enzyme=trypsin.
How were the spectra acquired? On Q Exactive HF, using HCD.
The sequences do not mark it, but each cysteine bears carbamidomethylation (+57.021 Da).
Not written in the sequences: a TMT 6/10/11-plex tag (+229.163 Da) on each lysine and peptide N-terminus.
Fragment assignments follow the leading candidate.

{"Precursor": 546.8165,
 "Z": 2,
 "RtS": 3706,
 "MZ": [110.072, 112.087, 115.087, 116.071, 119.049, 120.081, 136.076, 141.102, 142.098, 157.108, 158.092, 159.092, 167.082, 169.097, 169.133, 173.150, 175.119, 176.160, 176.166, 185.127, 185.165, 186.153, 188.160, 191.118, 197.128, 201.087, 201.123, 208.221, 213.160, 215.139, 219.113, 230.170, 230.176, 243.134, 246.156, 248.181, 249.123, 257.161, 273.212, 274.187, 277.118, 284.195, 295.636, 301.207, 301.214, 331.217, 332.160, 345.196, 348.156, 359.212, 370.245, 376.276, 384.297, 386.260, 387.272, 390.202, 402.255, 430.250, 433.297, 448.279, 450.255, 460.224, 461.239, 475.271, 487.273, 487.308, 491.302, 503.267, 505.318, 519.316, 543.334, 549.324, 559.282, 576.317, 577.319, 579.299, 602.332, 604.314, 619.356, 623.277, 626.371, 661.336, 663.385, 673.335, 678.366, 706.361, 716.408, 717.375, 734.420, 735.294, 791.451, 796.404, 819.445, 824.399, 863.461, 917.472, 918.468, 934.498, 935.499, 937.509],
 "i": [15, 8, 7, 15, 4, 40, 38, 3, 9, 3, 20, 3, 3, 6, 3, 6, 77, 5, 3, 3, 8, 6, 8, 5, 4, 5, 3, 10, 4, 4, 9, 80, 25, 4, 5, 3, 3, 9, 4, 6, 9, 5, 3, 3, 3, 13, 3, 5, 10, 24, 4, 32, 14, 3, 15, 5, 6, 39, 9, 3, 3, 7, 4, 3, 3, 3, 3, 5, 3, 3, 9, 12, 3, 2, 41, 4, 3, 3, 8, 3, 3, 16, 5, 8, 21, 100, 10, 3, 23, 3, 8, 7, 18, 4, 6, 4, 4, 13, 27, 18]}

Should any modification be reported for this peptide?
No, none.

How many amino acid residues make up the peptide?
7 residues.

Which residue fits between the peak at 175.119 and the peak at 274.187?
Gap: 99.068 | Match: valine (V) | Residue mass: 99.068

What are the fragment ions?
175.119 → y1
274.187 → y2
387.272 → y3
663.385 → y5
734.420 → y6
359.212 → b1
430.250 → b2
577.319 → b3
706.361 → b4
819.445 → b5
157.108 → y1-H2O
158.092 → y1-NH3
257.161 → y2-NH3
370.245 → y3-NH3
716.408 → y6-H2O
331.217 → a1
402.255 → a2
549.324 → a3
678.366 → a4
791.451 → a5
185.165 → internal LV-CO
191.118 → internal AF-CO
213.160 → internal LV
215.139 → internal EL-CO
219.113 → internal AF
243.134 → internal EL
249.123 → internal FE-CO
277.118 → internal FE
348.156 → internal AFE
390.202 → internal FEL
461.239 → internal AFEL
112.087 → imm R-NH3
120.081 → imm F
230.170 → intact tag

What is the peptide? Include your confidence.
{"EAFELVR": "99%"}

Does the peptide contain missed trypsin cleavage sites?
Missed cleavages: none.

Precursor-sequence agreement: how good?
m/z calculated: 546.8162. Resulting error: +0.6 ppm.